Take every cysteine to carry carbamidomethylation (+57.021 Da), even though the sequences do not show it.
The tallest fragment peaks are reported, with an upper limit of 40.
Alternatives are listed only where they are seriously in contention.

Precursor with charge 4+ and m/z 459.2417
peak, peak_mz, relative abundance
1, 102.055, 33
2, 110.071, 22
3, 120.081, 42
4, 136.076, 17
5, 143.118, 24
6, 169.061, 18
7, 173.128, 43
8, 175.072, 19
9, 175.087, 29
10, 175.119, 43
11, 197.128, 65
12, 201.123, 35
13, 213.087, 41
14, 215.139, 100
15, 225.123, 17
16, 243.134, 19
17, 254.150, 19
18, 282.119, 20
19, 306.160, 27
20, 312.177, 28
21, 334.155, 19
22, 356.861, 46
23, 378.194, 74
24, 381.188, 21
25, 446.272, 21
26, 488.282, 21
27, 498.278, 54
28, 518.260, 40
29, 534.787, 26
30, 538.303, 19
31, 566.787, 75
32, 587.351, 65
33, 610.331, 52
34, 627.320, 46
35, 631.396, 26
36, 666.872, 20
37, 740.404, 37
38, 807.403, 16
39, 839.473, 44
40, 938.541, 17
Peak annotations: a1 = 102.055, imm. H = 110.071, b2-18 = 169.061, y1 = 175.119, int. GSH = 282.119, y2 = 312.177, int. GSHV = 381.188, y4 = 498.278, y9^2 = 538.303, y11^2 = 610.331, y5 = 627.320, y12^2 = 666.872, y6 = 740.404, y7 = 839.473, y8 = 938.541
ID: EGLDSLGSHVVLESVHR
How sure: firm
Modified residues: none | Precursor mass error: -0.2 ppm | Cleavages seen: 10 of 16 | Neutral mass: 1832.938 Da

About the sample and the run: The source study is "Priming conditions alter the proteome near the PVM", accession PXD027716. organism=Mus musculus. The sample: strain: T. gondii ME49 expressing GFP and luciferase; material: bone marrow-derived dendritic cells; treatment: Toxoplasma gondii infection; time: 2 h post-infection. Enzyme: trypsin. Measured on Q Exactive HF (HCD).